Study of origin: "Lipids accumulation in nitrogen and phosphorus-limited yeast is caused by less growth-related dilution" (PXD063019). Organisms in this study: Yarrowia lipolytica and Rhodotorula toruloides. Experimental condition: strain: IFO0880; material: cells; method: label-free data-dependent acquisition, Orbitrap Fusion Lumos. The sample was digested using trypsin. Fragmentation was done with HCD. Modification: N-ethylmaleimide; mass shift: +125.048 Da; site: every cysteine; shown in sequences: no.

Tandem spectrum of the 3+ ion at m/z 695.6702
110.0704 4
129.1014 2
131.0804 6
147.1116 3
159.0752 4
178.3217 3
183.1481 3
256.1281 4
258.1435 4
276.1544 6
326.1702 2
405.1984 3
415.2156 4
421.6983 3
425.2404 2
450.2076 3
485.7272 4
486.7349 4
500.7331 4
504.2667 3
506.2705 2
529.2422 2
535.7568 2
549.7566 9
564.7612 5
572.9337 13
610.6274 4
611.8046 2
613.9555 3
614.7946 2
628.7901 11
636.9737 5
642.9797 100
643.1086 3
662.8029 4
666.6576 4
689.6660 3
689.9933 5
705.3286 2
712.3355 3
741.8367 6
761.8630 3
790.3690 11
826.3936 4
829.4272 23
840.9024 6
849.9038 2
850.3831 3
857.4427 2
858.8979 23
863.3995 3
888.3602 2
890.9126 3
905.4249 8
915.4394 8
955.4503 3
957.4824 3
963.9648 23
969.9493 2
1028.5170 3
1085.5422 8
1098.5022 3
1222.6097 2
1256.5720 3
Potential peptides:
* SAPLHNNEHGAQPEVVEEK, secure
Modified residues: none; Chemical formula: C88H137N27O32; Precursor mass error: -1.7 ppm; Precursor neutral mass: 2083.989 Da; Order not shown by the fragments: N6-E8, P13-E14
Labelled peaks: y17^3 at 642.9797, y7 at 829.4272, y17^2 at 963.9648, y15^2 at 858.8979, y14^2 at 790.3690, b12^2 at 628.7901, y10 at 1085.5422, b17^2 at 905.4249, y16^2 at 915.4394, a2 at 131.0804, b14^2 at 741.8367, y2 at 276.1544, b16^2 at 840.9024, precursor-NH3^3 at 689.9933, b11^2 at 564.7612, imm H at 110.0704, y16^3 at 610.6274, y7^2 at 415.2156, y2-H2O at 258.1435, b9^2 at 500.7331, y18^3 at 666.6576, b3 at 256.1281, b2 at 159.0752, y9 at 1028.5170, y3 at 405.1984, y15-NH3^2 at 850.3831, b8 at 863.3995, b12 at 1256.5720, y1 at 147.1116, precursor-H2O^3 at 689.6660, y4 at 504.2667, y8 at 957.4824, y17-NH3^2 at 955.4503, b10^2 at 529.2422, y11 at 1222.6097, y11^2 at 611.8046, b18^2 at 969.9493, int(PEV) at 326.1702, y1-H2O at 129.1014, int(PEVV) at 425.2404, b5 at 506.2705, int(PLHNNE) at 705.3286